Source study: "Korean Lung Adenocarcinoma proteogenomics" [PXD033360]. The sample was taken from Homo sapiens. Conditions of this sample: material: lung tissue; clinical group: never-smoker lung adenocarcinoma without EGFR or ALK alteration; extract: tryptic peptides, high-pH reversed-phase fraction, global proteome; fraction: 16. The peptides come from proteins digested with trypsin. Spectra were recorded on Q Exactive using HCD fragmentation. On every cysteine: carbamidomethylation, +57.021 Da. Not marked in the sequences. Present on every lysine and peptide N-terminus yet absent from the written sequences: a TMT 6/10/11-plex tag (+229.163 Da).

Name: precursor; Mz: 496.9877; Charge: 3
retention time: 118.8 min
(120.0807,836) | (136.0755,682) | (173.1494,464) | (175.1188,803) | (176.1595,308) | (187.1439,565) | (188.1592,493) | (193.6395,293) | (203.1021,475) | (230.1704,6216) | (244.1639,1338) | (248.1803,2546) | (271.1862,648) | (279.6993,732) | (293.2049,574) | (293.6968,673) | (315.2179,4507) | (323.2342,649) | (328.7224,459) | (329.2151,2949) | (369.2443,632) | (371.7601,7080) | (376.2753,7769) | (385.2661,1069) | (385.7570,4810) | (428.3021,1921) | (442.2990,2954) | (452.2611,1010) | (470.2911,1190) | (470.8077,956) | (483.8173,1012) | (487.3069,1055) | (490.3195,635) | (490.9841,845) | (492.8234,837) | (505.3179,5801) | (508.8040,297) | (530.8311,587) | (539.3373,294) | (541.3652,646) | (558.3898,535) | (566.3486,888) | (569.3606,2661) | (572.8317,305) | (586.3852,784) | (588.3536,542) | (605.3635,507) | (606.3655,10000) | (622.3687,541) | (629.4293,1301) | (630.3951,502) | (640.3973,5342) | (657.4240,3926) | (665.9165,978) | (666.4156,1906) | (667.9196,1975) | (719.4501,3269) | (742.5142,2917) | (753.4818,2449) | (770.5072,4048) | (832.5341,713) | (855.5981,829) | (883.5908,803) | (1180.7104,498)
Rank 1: RTVALLTEK
Assignment confidence: confident
Explained intensity: 67%
Backbone bonds with an ion: 8 of 8
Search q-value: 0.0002
Source protein: Mitochondrial inner membrane m-AAA protease component AFG3L2 (AFG3L2, Q9Y4W6)
Taxon: Homo sapiens
Observed mass: 1487.941 Da
Fragment assignments: b1^2 (193.6395) | cleaved tag (230.1704) | b2^2 (244.1639) | b3^2 (293.6968) | b4^2 (329.2151) | y1 (376.2753) | b5^2 (385.7570) | b6^2 (442.2990) | b2-NH3 (470.2911) | b7-H2O^2 (483.8173) | y2-H2O (487.3069) | parent-H2O^3 (490.9841) | b7^2 (492.8234) | y2 (505.3179) | a3 (558.3898) | b3-NH3 (569.3606) | b3 (586.3852) | y3-H2O (588.3536) | y3 (606.3655) | a4 (629.4293) | b4-NH3 (640.3973) | b4 (657.4240) | y4 (719.4501) | a5 (742.5142) | b5-NH3 (753.4818) | b5 (770.5072) | y5 (832.5341) | a6 (855.5981) | b6 (883.5908)